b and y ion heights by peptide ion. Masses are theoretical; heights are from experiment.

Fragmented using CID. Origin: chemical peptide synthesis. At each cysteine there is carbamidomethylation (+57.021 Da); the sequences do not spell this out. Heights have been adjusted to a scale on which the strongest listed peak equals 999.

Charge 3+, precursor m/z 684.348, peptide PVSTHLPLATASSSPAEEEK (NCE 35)
197.1284 6 b2
276.1554 60 y2
284.1605 15 b3
351.6689 30 y6^2
385.2082 10 b4
395.1849 43 y7^2
405.1980 48 y3
423.2476 135 b8^2
458.7662 154 b9^2
482.2169 68 y9^2
509.2900 297 b10^2
517.7355 60 y10^2
522.2671 75 b5
534.2406 43 y4
544.8086 479 b11^2
568.2593 79 y11^2
588.3246 476 b12^2
603.7779 47 y12^2
605.2777 78 y5
631.8406 130 b13^2
635.3511 166 b6
660.3199 25 y13^2
675.3566 345 b14^2
702.3304 999 y6
708.8463 119 y14^2
723.8830 30 b15^2
732.4039 15 b7
759.4016 41 b16^2
765.3883 25 y15^2
789.3625 621 y7
823.9229 112 b17^2
833.9178 6 y16^2
845.4880 88 b8
876.3945 621 y8
884.4416 13 y17^2
888.4442 183 b18^2
916.5251 225 b9
952.9655 148 b19^2
963.4266 790 y9
977.4918 6 y19^2
1017.5728 101 b10
1034.4636 148 y10
1088.6099 59 b11
1135.5114 61 y11
1175.6418 11 b12
1206.5485 35 y12
1262.6740 6 b13
1349.7059 5 b14
1416.6853 2 y14

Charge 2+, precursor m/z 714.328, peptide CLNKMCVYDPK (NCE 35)
244.1656 288 y2
274.1220 9 b2
311.1658 2 y5^2
324.1538 9 b5^2
359.1925 10 y3
388.1649 19 b3
391.1811 3 y6^2
404.1692 4 b6^2
516.2599 20 b4
520.7488 7 y8^2
522.2559 19 y4
535.2350 3 b8^2
577.7703 16 y9^2
592.7485 8 b9^2
621.3243 11 y5
634.3123 11 y10^2
647.3004 23 b5
781.3549 26 y6
807.3310 10 b6
906.3994 33 b7
912.3954 61 y7
1040.4904 16 y8
1069.4628 26 b8
1154.5333 29 y9
1184.4897 999 b9
1267.6173 1 y10
1281.5425 8 b10

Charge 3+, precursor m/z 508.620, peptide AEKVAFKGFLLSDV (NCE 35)
165.0946 1 b3^2
201.0870 6 b2
233.1132 68 y2
250.1474 4 b5^2
320.1452 89 y3
323.6816 3 b6^2
329.1819 3 b3
387.7291 26 b7^2
416.2398 9 b8^2
428.2504 8 b4
433.2293 32 y4
439.7527 5 y8^2
499.2875 31 b5
513.2869 1 y9^2
546.3134 89 y5
546.3160 89 b10^2
548.8055 2 y10^2
598.3397 1 y11^2
602.8581 272 b11^2
646.3559 439 b6
646.3741 439 b12^2
662.3872 11 y12^2
693.3818 2 y6
703.8876 999 b13^2
726.9085 1 y13^2
750.4033 12 y7
774.4509 4 b7
831.4723 1 b8
878.4982 2 y8
978.5407 1 b9
1025.5667 1 y9
1091.6248 1 b10

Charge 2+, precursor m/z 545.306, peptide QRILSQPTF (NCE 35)
166.0863 161 y1
267.1339 49 y2
285.1670 71 b2
299.6872 7 b5^2
364.1867 269 y3
398.2510 218 b3
412.2429 59 b7^2
462.7667 999 b8^2
481.2769 37 y8^2
492.2453 60 y4
511.3351 73 b4
579.2773 33 y5
598.3671 31 b5
692.3614 12 y6
726.4257 274 b6
805.4454 21 y7
823.4785 7 b7
924.5261 225 b8
961.5466 6 y8

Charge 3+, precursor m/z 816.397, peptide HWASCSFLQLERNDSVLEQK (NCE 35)
259.1526 18 y4^2
275.1714 134 y2
308.6869 4 y5^2
324.1455 999 b2
352.2029 14 y6^2
365.1423 6 b6^2
395.1826 71 b3
404.2140 36 y3
438.6765 23 b7^2
482.2146 17 b4
495.2185 9 b8^2
517.2980 203 y4
544.7884 146 y9^2
559.2478 10 b9^2
609.3097 59 y10^2
615.7899 10 b10^2
616.3665 115 y5
642.2453 46 b5
665.8517 47 y11^2
680.3112 38 b11^2
703.3985 622 y6
729.2773 163 b6
729.8810 163 y12^2
758.3617 91 b12^2
786.4230 187 y13^2
872.8967 565 b14^2
876.3458 79 b7
903.4733 240 y15^2
916.4127 139 b15^2
932.4683 86 y8
965.9468 784 b16^2
989.4298 150 b8
1088.5695 787 y9
1117.4884 77 b9
1217.6121 43 y10
1230.5724 54 b10
1330.6962 41 y11
1359.6150 74 b11
1458.7546 10 y12
1515.7162 15 b12
1571.8387 3 y13
1805.9392 15 y15

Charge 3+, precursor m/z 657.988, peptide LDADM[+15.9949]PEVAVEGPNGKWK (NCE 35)
229.1183 107 b2
231.1472 1 y3^2
300.1554 33 b3
333.1921 17 y2
365.2057 10 y6^2
393.7165 61 y7^2
415.1823 53 b4
458.2378 11 y8^2
461.2871 5 y3
507.7720 13 y9^2
518.3085 11 y4
543.2905 50 y10^2
562.2177 69 b5
592.8248 27 y11^2
632.3515 38 y5
705.8724 812 y13^2
729.4042 41 y6
779.3901 436 y14^2
786.4257 42 y7
788.3131 16 b7
820.3853 13 b16^2
836.9036 327 y15^2
872.4222 999 y16^2
887.3815 13 b8
913.4249 14 b17^2
915.4683 26 y8
929.9356 363 y17^2
958.4186 31 b9
1014.5367 13 y9
1057.4871 13 b10
1085.5739 8 y10
1184.6422 2 y11
1186.5297 10 b11
1243.5511 1 b12
1340.6039 1 b13
1454.6467 1 b14

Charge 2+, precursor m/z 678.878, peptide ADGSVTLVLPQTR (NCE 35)
244.0928 13 b3
276.1666 11 y2
331.1248 12 b4
357.2189 11 y6^2
404.2252 12 y3
430.1932 89 b5
464.2847 9 y8^2
501.2780 999 y4
531.2409 40 b6
557.3350 52 y10^2
585.8457 13 y11^2
614.3621 988 y5
643.3591 19 y12^2
644.3250 226 b7
713.4304 599 y6
743.3934 398 b8
826.5145 162 y7
856.4775 409 b9
927.5622 411 y8
953.5302 9 b10
1026.6306 35 y9
1081.5887 15 b11
1113.6626 7 y10
1170.6841 3 y11
1182.6365 15 b12

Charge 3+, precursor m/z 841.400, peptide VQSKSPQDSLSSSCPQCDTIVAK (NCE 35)
266.1787 6 y5^2
314.1767 1 b6^2
315.1663 13 b3
317.2183 59 y3
378.2060 1 b7^2
430.3024 25 y4
435.7194 15 b8^2
443.2613 15 b4
467.7368 13 y8^2
479.2354 19 b9^2
516.2631 451 y9^2
530.2933 64 b5
531.3501 59 y5
535.7775 36 b10^2
579.2935 73 b11^2
596.2784 263 y10^2
622.8095 37 b12^2
627.3461 27 b6
639.7945 76 y11^2
646.3770 59 y6
666.3255 74 b13^2
683.3105 117 y12^2
726.8265 127 y13^2
746.3408 272 b14^2
755.4046 46 b7
783.3685 45 y14^2
794.8672 43 b15^2
806.4077 139 y7
826.8846 108 y15^2
870.4316 67 b8
884.3980 25 y16^2
934.4662 38 y8
938.9118 20 b17^2
948.4273 15 y17^2
957.4636 44 b9
996.9537 78 y18^2
1031.5190 999 y9
1040.4697 84 y19^2
1046.9491 21 b19^2
1070.5476 88 b10
1103.4912 114 b20^2
1104.5172 114 y20^2
1148.0332 210 y21^2
1153.0254 224 b21^2
1157.5797 81 b11
1188.5439 124 b22^2
1191.5497 234 y10
1244.6117 45 b12
1278.5817 106 y11
1331.6438 85 b13
1365.6138 84 y12
1452.6458 68 y13
1491.6744 110 b14
1652.7618 4 y15

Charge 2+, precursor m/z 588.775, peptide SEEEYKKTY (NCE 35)
182.0812 92 y1
217.0819 504 b2
270.1630 2 y4^2
283.1288 392 y2
346.1245 186 b3
351.6947 7 y5^2
383.6663 10 b6^2
411.2238 344 y3
416.2160 27 y6^2
475.1671 202 b4
480.7373 999 y7^2
498.2376 893 b8^2
539.3188 345 y4
545.2586 137 y8^2
638.2304 170 b5
702.3821 496 y5
766.3254 58 b6
831.4247 332 y6
894.4203 699 b7
960.4673 415 y7
995.4680 125 b8

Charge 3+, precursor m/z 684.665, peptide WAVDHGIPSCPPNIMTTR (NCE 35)
258.1237 17 b2
276.1666 13 y2
305.1426 1 b5^2
311.1731 8 y5^2
357.1921 7 b3
368.1945 5 y6^2
377.2143 16 y3
390.1954 7 b7^2
416.7209 36 y7^2
438.7218 12 b8^2
465.2473 998 y8^2
472.2191 14 b4
482.2378 16 b9^2
508.2548 69 y4
545.2626 98 y9^2
562.2531 135 b10^2
588.7786 15 y10^2
609.2780 43 b5
610.7795 49 b11^2
621.3389 49 y5
637.3050 999 y11^2
659.3058 23 b12^2
666.2994 97 b6
693.8470 3 y12^2
716.3273 28 b13^2
722.3578 5 y13^2
735.3818 24 y6
772.8694 62 b14^2
779.3835 520 b7
832.4346 120 y7
838.3896 28 b15^2
848.4007 18 y15^2
876.4363 13 b8
888.9135 18 b16^2
897.9349 57 y16^2
929.4873 368 y8
933.4535 39 y17^2
939.4373 18 b17^2
963.4683 33 b9
1089.5179 10 y9
1123.4989 240 b10
1176.5500 4 y10
1220.5518 1 b11
1273.6028 4 y11

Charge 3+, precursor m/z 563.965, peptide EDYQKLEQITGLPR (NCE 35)
175.1190 7 y1
193.1315 1 y3^2
245.0768 15 b2
272.1661 196 y5^2
272.1717 196 y2
328.7081 69 y6^2
385.2558 112 y3
389.1925 6 b6^2
392.7374 114 y7^2
408.1401 13 b3
442.2773 999 y4
453.7138 30 b7^2
457.2587 38 y8^2
513.8007 33 y9^2
536.1987 39 b4
543.3250 889 y5
574.2852 67 b9^2
577.8482 160 y10^2
624.8090 212 b10^2
641.8775 58 y11^2
653.3197 16 b11^2
656.4090 170 y6
664.2937 8 b5
709.8618 30 b12^2
723.4092 111 y12^2
758.3881 3 b13^2
777.3777 15 b6
784.4676 45 y7
906.4203 33 b7
913.5101 2 y8
1026.5942 1 y9
1034.4789 34 b8
1147.5630 7 b9
1282.7478 1 y11
1305.6321 1 b11

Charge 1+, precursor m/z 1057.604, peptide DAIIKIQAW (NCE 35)
300.1554 42 b3
404.1928 7 y3
413.2395 180 b4
517.2769 11 y4
541.3344 110 b5
645.3719 212 y5
654.4185 706 b6
758.4559 145 y6
782.4771 419 b7
853.5142 999 b8
871.5400 65 y7
942.5771 186 y8